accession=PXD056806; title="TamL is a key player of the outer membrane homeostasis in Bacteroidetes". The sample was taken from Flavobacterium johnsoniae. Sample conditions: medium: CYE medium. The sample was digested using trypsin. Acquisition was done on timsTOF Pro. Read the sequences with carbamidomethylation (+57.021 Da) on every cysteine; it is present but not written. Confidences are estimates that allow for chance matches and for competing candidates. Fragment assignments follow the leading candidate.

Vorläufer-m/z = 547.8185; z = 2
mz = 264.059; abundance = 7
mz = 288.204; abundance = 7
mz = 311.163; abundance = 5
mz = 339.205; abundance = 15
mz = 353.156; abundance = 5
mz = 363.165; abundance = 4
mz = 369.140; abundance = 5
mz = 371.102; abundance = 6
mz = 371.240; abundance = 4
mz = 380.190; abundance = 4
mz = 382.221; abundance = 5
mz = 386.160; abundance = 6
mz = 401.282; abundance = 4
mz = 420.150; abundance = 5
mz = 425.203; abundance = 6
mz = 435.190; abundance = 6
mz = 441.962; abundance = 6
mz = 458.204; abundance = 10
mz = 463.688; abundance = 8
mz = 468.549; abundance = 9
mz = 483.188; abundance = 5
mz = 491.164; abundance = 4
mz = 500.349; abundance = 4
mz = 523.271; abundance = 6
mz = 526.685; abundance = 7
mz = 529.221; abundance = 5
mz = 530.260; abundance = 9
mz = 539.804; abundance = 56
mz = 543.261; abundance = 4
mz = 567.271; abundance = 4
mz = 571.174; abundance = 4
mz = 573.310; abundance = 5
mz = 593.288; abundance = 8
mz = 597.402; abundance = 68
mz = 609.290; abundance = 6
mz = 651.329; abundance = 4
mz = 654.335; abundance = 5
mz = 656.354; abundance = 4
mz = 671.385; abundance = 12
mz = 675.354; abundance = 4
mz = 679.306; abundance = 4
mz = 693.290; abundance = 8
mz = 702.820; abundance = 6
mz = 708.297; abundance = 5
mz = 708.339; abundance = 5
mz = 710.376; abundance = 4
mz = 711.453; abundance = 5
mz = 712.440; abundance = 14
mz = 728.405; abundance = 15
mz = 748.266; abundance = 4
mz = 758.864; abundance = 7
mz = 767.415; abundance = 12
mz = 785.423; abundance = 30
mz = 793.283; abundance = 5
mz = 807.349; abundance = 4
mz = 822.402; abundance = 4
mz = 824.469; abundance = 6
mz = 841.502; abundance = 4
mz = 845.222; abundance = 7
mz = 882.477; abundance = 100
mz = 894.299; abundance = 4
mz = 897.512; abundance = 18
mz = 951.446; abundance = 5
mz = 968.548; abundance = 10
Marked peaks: y3 (371.240), y6 (671.385), y7 (728.405), y8 (785.423), y9 (882.477), y8-H2O (767.415)
Leading candidate: VIPGGVNSPVR
Reliability: 0.99
Runners-up: none
Formula: C48H83N15O14; Monoisotopic mass: 1093.6244 Da; Precursor error: -1.8 ppm; Matched intensity: 27%